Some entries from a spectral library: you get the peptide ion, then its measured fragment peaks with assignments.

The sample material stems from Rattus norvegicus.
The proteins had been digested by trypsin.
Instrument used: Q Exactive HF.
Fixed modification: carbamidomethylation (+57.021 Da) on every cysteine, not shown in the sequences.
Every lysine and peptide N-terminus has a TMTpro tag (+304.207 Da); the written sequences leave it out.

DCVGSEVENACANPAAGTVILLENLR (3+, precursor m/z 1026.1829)
1365.628 / 1.00 = b10
1366.804 / 0.79 = y13
952.436 / 0.77 = b6
1051.505 / 0.57 = b7
1127.678 / 0.51 = y10
679.340 / 0.39 = b3
870.541 / 0.38 = y7
1198.715 / 0.35 = y11
736.362 / 0.35 = b4
1180.547 / 0.34 = b8
934.425 / 0.33 = b6-H2O
757.457 / 0.33 = y6
823.394 / 0.24 = b5
644.373 / 0.22 = y5
580.272 / 0.18 = b2
969.609 / 0.18 = y8
531.288 / 0.17 = y4
1294.590 / 0.17 = b9
346.118 / 0.16 = int(NAC)
805.383 / 0.16 = b5-H2O
1480.848 / 0.15 = y14
1347.615 / 0.15 = b10-H2O
402.246 / 0.14 = y3
169.097 / 0.13 = int(PA)
1269.753 / 0.13 = y12
420.241 / 0.12 = b1
1070.657 / 0.12 = y9
1861.802 / 0.11 = b15-NH3
1348.792 / 0.11 = y13-H2O
141.102 / 0.11 = int(PA-CO)
175.119 / 0.10 = y1
232.075 / 0.10 = int(AC)
240.134 / 0.10 = int(PAA)
651.345 / 0.09 = a3
212.103 / 0.08 = int(NP)
380.193 / 0.08
1551.885 / 0.08 = y15
924.441 / 0.07 = a6
1710.734 / 0.07 = b13
795.399 / 0.07 = a5
199.071 / 0.06
186.087 / 0.06 = int(NA)
1033.493 / 0.06 = b7-H2O
479.261 / 0.06
315.130 / 0.06 = int(ENA)
229.118 / 0.05 = int(EV)
1023.511 / 0.05 = a7
283.140 / 0.05 = int(ANP)
1525.658 / 0.05 = b11
204.080 / 0.05 = int(AC-CO)
1508.634 / 0.05 = b11-NH3
297.119 / 0.05 = int(ENA-H2O)
343.162 / 0.05 = int(VEN)
244.093 / 0.05 = int(EN)
158.092 / 0.04 = y1-NH3
1417.626 / 0.04
1491.816 / 0.04
1596.696 / 0.04 = b12
226.082 / 0.04 = int(EN-H2O)
249.087 / 0.04
297.156 / 0.04 = int(PAAG)
497.272 / 0.04 = int(PAAGTV)
255.108 / 0.04
1109.665 / 0.04 = y10-H2O
Certainty: firm

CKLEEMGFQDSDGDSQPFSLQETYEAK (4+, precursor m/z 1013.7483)
2436.129 / 1.00 = b16
1846.931 / 0.83 = b10
522.357 / 0.79 = y2
651.400 / 0.70 = y3
451.320 / 0.65 = y1
2418.117 / 0.62 = b16-H2O
1731.904 / 0.60 = b9
2048.990 / 0.55 = b12
1603.848 / 0.53 = b8
814.463 / 0.51 = y4
1933.964 / 0.50 = b11
2221.038 / 0.47 = b14
915.512 / 0.43 = y5
1399.757 / 0.40 = b6
1456.778 / 0.37 = b7
2308.071 / 0.34 = b15
1268.716 / 0.34 = b5
1044.555 / 0.27 = y6
3039.537 / 0.27
2408.134 / 0.26 = a16
2290.061 / 0.25 = b15-H2O
314.150 / 0.25 = int(PFS-H2O)
2325.096 / 0.23
1139.674 / 0.21 = b4
332.160 / 0.20 = int(PFS)
217.133 / 0.17 = int(PF-CO)
1172.612 / 0.15 = y7
2106.012 / 0.15 = b13
1575.853 / 0.14 = a8
573.303 / 0.14 = int(PFSLQ)
1616.850 / 0.13 = y11
2390.121 / 0.13
136.076 / 0.12 = imm Y
245.128 / 0.12 = int(PF)
2749.271 / 0.11 = b19-H2O
1010.630 / 0.11 = b3
2203.025 / 0.11 = b14-H2O
2400.104 / 0.11
2680.250 / 0.09 = b18
1915.952 / 0.09 = b11-H2O
633.390 / 0.09 = y3-H2O
258.108 / 0.09 = int(QE)
702.346 / 0.08 = int(PFSLQE)
230.170 / 0.08
2533.181 / 0.08 = b17
1703.907 / 0.08 = a9
2030.976 / 0.08 = b12-H2O
427.234 / 0.07
305.214 / 0.07 = tag ion
120.081 / 0.07 = imm F
341.145 / 0.07
785.383 / 0.07
1620.873 / 0.06
1598.835 / 0.06 = y11-H2O
1026.540 / 0.06 = y6-H2O
237.123 / 0.06
2878.392 / 0.05
2280.076 / 0.05 = a15
2652.257 / 0.05 = a18
242.150 / 0.05 = int(LQ)
173.128 / 0.05
1951.977 / 0.05
1905.966 / 0.05 = a11
1441.704 / 0.05
Certainty: firm

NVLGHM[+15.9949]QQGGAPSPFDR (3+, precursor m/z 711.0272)
903.431 / 1.00 = y9
688.431 / 0.99 = b4
825.490 / 0.84 = b5
110.071 / 0.78 = imm H
718.352 / 0.71 = y6
797.495 / 0.59 = a5
2066.066 / 0.55
1031.490 / 0.51 = y10
1159.549 / 0.49 = y11
1242.587 / 0.43 = y12-CH4SO
175.119 / 0.41 = y1
631.410 / 0.38 = b3
908.527 / 0.30 = b6-CH4SO
972.525 / 0.29 = b6
518.326 / 0.29 = b2
1142.523 / 0.26 = y11-NH3
846.410 / 0.25 = y8
1909.942 / 0.24
2050.043 / 0.24
1014.465 / 0.21 = y10-NH3
2130.062 / 0.20
534.268 / 0.18 = y4
1905.932 / 0.18
1036.586 / 0.17 = b7-CH4SO
419.257 / 0.16 = b1
1436.667 / 0.15 = y14-CH4SO
1379.644 / 0.15 = y13-CH4SO
1349.725 / 0.15 = b11-CH4SO
1164.644 / 0.14 = b8-CH4SO
1278.686 / 0.14 = b10-CH4SO
1100.584 / 0.13 = b7
167.093 / 0.13 = int(GH-CO)
925.554 / 0.12
1342.685 / 0.12 = b10
1413.723 / 0.11 = b11
517.241 / 0.11 = y4-NH3
789.389 / 0.11 = y7
1888.908 / 0.10
1053.613 / 0.09
1892.927 / 0.09
1141.540 / 0.09 = y11-H2O
490.331 / 0.09 = a2
1549.752 / 0.08 = y15-CH4SO
989.553 / 0.08
2113.043 / 0.08
1124.510 / 0.08
1117.612 / 0.08
1228.642 / 0.08 = b8
701.324 / 0.08 = y6-NH3
1306.585 / 0.07 = y12
1225.561 / 0.07
1241.590 / 0.07
1221.667 / 0.06 = b9-CH4SO
687.429 / 0.06
1443.644 / 0.06 = y13
1955.919 / 0.05
1072.589 / 0.05 = a7
683.690 / 0.05
666.360 / 0.05
195.088 / 0.05 = int(GH)
360.155 / 0.05 = int(PFD)
1969.911 / 0.05
544.241 / 0.05 = int(PSPFD)
1973.920 / 0.05
Certainty: firm

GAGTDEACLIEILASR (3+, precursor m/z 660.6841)
801.482 / 1.00 = y7
688.398 / 0.95 = y6
706.368 / 0.82 = b5
906.447 / 0.78 = b7
835.410 / 0.77 = b6
975.469 / 0.54
914.566 / 0.47 = y8
559.356 / 0.43 = y5
1066.479 / 0.39 = b8
1074.597 / 0.39 = y9
591.341 / 0.30 = b4
446.272 / 0.26 = y4
333.188 / 0.24 = y3
817.400 / 0.18 = b6-H2O
245.077 / 0.16 = int(DE)
175.119 / 0.16 = y1
490.294 / 0.16 = b3
433.272 / 0.15 = b2
573.331 / 0.14
688.357 / 0.13 = b5-H2O
1179.562 / 0.13 = b9
243.134 / 0.12 = int(IE)
262.151 / 0.11 = y2
246.127 / 0.11 = int(CL-CO)
1145.634 / 0.11 = y10
356.217 / 0.10 = int(LIE)
1038.483 / 0.09 = a8
888.437 / 0.09 = b7-H2O
670.388 / 0.08 = y6-H2O
199.180 / 0.07 = int(LI-CO)
878.453 / 0.07 = a7
807.416 / 0.07 = a6
1088.553 / 0.07
274.122 / 0.06 = int(CL)
957.458 / 0.06
362.235 / 0.06 = b1
245.124 / 0.06 = y2-NH3
316.161 / 0.06 = y3-NH3
227.175 / 0.05 = int(LI)
215.139 / 0.05 = int(IE-CO)
799.390 / 0.05
116.016 / 0.05
158.092 / 0.04 = y1-NH3
563.346 / 0.04 = a4
705.366 / 0.04
783.469 / 0.04 = y7-H2O
232.075 / 0.04 = int(AC)
429.245 / 0.04 = y4-NH3
923.474 / 0.04
905.446 / 0.04
217.082 / 0.03 = int(TD)
427.255 / 0.03 = int(EILA)
1048.467 / 0.03 = b8-H2O
141.066 / 0.03
516.248 / 0.03 = int(CLIE)
387.207 / 0.03 = int(CLI)
252.098 / 0.03
834.409 / 0.03
1151.568 / 0.03 = a9
860.442 / 0.03
451.319 / 0.03
256.092 / 0.03
469.301 / 0.02 = int(LIEI)
183.076 / 0.02
Certainty: firm

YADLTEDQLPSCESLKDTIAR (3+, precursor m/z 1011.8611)
3033.566 / 1.00 = precursor
1680.890 / 0.67 = y12
2874.436 / 0.47
654.342 / 0.33 = b3
767.426 / 0.24 = b4
460.287 / 0.24 = y4
1112.543 / 0.20 = b7
868.473 / 0.19 = b5
468.277 / 0.14 = b1
1240.601 / 0.14 = b8
850.462 / 0.12 = b5-H2O
1353.685 / 0.10 = b9
1521.759 / 0.09
3016.554 / 0.09
997.516 / 0.09 = b6
1793.974 / 0.09 = y13
1207.732 / 0.08 = y8
1922.031 / 0.08 = y14
539.315 / 0.08 = b2
175.119 / 0.07 = y1
979.505 / 0.07 = b6-H2O
1905.009 / 0.07 = y14-NH3
2856.419 / 0.07
1663.873 / 0.06 = y12-NH3
230.170 / 0.06
575.314 / 0.05 = y5
2380.230 / 0.05 = y18
2860.429 / 0.05
305.214 / 0.05 = tag ion
440.283 / 0.04 = a1
1583.837 / 0.04 = y11
346.124 / 0.04 = int(TED)
1496.806 / 0.04 = y10
1221.606 / 0.04
1807.950 / 0.04
1007.616 / 0.03 = y6
2037.059 / 0.03 = y15
233.180 / 0.03
2566.298 / 0.03 = y20
1094.532 / 0.03 = b7-H2O
2574.287 / 0.03 = b17
952.410 / 0.03
244.092 / 0.03 = int(DQ)
246.156 / 0.02 = y2
1120.700 / 0.02 = y7
1212.606 / 0.02 = a8
2267.149 / 0.02 = y17
1129.570 / 0.02
231.097 / 0.02 = int(TE)
2804.402 / 0.02
232.177 / 0.02
2903.434 / 0.02
750.468 / 0.02
2495.258 / 0.02 = y19
227.066 / 0.02
651.399 / 0.02
1638.892 / 0.02
359.240 / 0.02 = y3
1636.861 / 0.02
2730.360 / 0.02
1877.984 / 0.02
451.319 / 0.01
1506.766 / 0.01
522.357 / 0.01
Certainty: firm